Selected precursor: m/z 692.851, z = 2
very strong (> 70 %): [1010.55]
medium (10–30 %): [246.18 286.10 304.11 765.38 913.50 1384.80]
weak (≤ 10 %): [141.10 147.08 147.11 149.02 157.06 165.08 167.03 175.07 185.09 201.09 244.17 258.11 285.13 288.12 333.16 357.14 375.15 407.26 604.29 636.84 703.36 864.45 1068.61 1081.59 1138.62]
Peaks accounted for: 147.11 y1 +K, 246.18 y2 +V, 604.29 y5 +NED, 703.36 y6 +V, 913.50 y8 +PL, 1010.55 y9 +P, 1081.59 y10 +A, 175.07 b2 +SS, 304.11 b3 +E, 375.15 b4 +A, 157.06 b2-H2O, 286.10 b3-H2O, 357.14 b4-H2O, 147.08 a2, 201.09 int(EA), 288.12 int(SEA), 407.26 int(PPLV)
Candidate peptides:
1) SSEAPPLVNEDVK, 0.99
PTMs: none | Molecular formula: C59H97N15O23 | Backbone bonds with an ion: 8 of 12 | Protein: Dolichyl-diphosphooligosaccharide--protein glycosyltransferase subunit 1 (Rpn1, Q91YQ5) | Residues: 26-38 | Species: Mus musculus | Neutral mass: 1383.687 Da | Specificity: one end was not made by the enzyme | Residues whose order the peaks leave open: P6-L7, N9-D11

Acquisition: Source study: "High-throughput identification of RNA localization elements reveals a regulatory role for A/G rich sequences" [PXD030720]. The biological material was derived from Mus musculus. The study identifies RNA sequence elements in mouse 3′ UTRs that direct transcripts to neurites, using a massively parallel reporter assay in neuronal cell lines. Proteins binding the identified localization elements were found by pull-down with desthiobiotinylated RNA probes from lysates of differentiated CAD or N2a cells, followed by LC-MS/MS. Conditions of this sample: material: RNA pull-down eluate from differentiated neuronal cell lysate; extract: desthiobiotinylated RNA affinity purification. Peptides were produced with trypsin as the protease. MS/MS acquired on Q Exactive HF. Multiply charged fragments may be listed at their singly charged m/z, since the data were charge-deconvoluted.